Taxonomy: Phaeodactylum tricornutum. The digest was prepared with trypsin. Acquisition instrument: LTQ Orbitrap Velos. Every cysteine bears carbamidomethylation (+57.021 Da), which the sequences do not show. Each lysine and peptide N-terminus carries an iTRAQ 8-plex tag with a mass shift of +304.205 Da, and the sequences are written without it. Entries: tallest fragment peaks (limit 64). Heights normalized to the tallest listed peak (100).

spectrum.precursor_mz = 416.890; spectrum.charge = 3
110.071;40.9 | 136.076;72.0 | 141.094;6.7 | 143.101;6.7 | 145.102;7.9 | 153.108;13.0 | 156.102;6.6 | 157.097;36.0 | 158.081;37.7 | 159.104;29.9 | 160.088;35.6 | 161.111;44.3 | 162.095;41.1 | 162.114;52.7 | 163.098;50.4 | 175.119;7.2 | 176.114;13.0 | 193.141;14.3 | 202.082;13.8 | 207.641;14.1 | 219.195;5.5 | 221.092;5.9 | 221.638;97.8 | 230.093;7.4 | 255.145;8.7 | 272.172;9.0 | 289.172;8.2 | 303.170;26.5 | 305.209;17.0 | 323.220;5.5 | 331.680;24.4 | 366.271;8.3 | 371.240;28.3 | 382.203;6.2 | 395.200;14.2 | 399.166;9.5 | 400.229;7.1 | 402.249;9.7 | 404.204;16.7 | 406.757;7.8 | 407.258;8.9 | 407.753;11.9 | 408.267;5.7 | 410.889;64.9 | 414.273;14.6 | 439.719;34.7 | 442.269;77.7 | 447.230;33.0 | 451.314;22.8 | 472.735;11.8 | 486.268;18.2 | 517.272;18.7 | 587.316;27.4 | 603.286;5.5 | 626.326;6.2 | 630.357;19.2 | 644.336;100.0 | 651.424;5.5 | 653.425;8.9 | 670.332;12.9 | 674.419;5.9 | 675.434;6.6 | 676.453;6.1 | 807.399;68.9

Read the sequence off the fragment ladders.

Precursor record: m/z 416.890 | charge 3+ | neutral mass 1247.648 Da.

y ions in order from the C-terminus, measured from water plus a proton (19.018):
y1 175.119: +156.101 = R
y2 272.172: +97.053 = P
y3 371.240: +99.068 = V
y4 486.268: +115.028 = D
y5 587.316: +101.048 = T
y6 644.336: +57.020 = G
y7 807.399: +163.063 = Y
Final y -> MH+: 441.26 = H with the terminal +304.21

Peptide: HYGTDVPR | calculated mass: 1247.657 Da.

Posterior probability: 99%
Explained peaks:
* 175.119 = y1
* 272.172 = y2
* 371.240 = y3
* 486.268 = y4
* 587.316 = y5
* 644.336 = y6
* 807.399 = y7
* 404.204 = y7++
* 442.269 = b1
* 221.638 = b1++
* 303.170 = b2++
* 331.680 = b3++
* 382.203 = b4++
* 439.719 = b5++
* 255.145 = y2-NH3
* 626.326 = y6-H2O
* 395.200 = y7-H2O++
* 414.273 = a1
* 410.889 = parent-H2O+++
* 221.092 = internal YG
* 110.071 = immonium H
* 136.076 = immonium Y